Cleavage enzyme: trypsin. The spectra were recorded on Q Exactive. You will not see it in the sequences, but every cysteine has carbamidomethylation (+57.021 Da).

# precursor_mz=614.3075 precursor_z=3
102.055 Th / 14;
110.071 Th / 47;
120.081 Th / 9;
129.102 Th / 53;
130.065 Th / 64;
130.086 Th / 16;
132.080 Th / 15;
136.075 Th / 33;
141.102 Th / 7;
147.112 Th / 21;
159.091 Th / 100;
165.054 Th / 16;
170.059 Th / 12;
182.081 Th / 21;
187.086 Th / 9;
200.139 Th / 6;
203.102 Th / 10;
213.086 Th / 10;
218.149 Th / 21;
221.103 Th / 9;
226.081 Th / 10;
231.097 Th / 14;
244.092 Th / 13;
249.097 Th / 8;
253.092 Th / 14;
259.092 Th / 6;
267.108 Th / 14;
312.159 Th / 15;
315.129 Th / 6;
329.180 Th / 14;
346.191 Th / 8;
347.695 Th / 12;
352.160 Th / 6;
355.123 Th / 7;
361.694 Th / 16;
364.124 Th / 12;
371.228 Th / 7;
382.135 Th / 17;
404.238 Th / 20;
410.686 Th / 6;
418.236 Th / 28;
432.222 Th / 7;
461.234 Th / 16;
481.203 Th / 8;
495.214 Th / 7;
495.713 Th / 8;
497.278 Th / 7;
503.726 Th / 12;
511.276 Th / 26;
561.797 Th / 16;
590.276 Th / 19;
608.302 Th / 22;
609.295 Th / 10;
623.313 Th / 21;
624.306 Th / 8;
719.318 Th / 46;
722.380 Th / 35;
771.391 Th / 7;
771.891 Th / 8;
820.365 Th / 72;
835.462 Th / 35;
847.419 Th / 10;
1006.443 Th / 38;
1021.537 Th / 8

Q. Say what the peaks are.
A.
102.055	Imm-E
110.071	Imm-H
129.102	y1-H2O
130.086	y1-NH3
147.112	y1
159.091	Imm-W
200.139	y2-H2O
203.102	internal-TE-CO
213.086	internal-TE-H2O
218.149	y2
226.081	internal-EN-H2O
231.097	internal-TE
244.092	internal-EN
249.097	internal-EH-H2O
253.092	internal-HD
259.092	internal-EE
267.108	internal-EH
312.159	b5++
315.129	internal-NEA
329.180	y3-H2O
352.160	internal-HDV
361.694	b6++
364.124	internal-EHD-H2O
371.228	b3
382.135	internal-EHD
410.686	y7++
418.236	b7++
461.234	y4
481.203	internal-EHDV
495.214	y8-NH3++
495.713	y8-NH3++ iso1
503.726	y8++
511.276	b8++
561.797	b9++
590.276	y5
608.302	precursor-H2O+++
623.313	b5
719.318	y6
722.380	b6
820.365	y7
835.462	b7
1006.443	y8
1021.537	b8

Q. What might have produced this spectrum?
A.
- LKEHDVIWTEENEAK | 99%

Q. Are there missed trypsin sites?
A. No cut occurred after K2, so the count is 1.

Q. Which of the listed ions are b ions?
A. b3, b5, b6, b7, b8 and b9.

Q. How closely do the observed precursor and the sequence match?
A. +0.2 ppm, based on a calculated m/z of 614.3074.